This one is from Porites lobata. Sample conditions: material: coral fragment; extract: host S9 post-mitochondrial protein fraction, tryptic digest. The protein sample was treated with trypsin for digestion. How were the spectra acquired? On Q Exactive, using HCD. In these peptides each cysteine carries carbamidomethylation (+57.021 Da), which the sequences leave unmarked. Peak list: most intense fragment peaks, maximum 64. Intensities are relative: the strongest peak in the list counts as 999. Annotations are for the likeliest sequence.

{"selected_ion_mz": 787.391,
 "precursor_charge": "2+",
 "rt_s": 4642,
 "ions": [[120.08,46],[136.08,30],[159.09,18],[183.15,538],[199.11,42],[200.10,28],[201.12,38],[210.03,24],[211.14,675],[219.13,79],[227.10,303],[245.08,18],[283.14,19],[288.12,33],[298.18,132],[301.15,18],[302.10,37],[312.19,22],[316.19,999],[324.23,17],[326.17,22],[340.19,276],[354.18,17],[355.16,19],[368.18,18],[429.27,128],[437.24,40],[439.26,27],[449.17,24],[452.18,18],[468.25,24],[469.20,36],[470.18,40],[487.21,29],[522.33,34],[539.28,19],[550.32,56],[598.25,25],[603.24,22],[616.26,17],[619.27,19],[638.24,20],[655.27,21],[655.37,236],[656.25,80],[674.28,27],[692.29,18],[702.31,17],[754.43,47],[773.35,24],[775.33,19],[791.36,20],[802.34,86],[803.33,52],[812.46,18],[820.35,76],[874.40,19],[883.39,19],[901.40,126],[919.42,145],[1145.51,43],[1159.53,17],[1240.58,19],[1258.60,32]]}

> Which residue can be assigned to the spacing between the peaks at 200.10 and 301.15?
The peaks are 101.05 apart, matching threonine (T) with residue mass 101.05.

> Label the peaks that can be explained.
{"y2": 219.13, "y3": 316.19, "y4": 429.27, "y6": 655.37, "y7": 754.43, "b2": 200.10, "b3": 301.15, "b5": 487.21, "b6": 616.26, "b8": 820.35, "b9": 919.42, "b11": 1145.51, "b12": 1258.60, "y2-H2O": 201.12, "y3-H2O": 298.18, "b3-H2O": 283.14, "b4-H2O": 354.18, "b4-NH3": 355.16, "b5-H2O": 469.20, "b5-NH3": 470.18, "b6-H2O": 598.25, "b7-H2O": 655.27, "b7-NH3": 656.25, "b8-H2O": 802.34, "b8-NH3": 803.33, "b9-H2O": 901.40, "b12-H2O": 1240.58, "internal LP-CO": 183.15, "internal PE-CO": 199.11, "internal LP": 211.14, "internal PE": 227.10, "internal DE": 245.08, "internal TAD": 288.12, "internal DEG": 302.10, "internal LPL": 324.23, "internal VPE": 326.17, "internal PEL": 340.19, "internal PELP": 437.24, "internal VPEL": 439.26, "internal DEGF": 449.17, "internal PELPL": 550.32, "immonium F": 120.08}

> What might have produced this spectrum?
QATADEGFVPELPLS (0.99)

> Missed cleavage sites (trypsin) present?
There are none.

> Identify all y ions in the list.
y2, y3, y4, y6 and y7.